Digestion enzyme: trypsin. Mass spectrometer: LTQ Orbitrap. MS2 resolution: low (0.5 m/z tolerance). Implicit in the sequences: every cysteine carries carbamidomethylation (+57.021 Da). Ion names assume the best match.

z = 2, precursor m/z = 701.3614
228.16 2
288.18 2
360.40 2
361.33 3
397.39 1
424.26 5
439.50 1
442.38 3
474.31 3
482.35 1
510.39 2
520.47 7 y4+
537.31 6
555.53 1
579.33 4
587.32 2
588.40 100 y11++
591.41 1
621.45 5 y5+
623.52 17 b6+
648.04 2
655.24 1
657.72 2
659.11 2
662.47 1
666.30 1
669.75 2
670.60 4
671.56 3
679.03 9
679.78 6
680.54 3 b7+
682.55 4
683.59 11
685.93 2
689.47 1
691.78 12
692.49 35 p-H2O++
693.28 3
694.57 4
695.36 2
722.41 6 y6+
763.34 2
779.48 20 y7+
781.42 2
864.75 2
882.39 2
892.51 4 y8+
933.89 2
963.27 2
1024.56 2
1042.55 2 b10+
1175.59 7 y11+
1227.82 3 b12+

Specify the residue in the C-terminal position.
Arginine, R.

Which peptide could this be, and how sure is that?
LLPDAIGTTCGQR (0.99)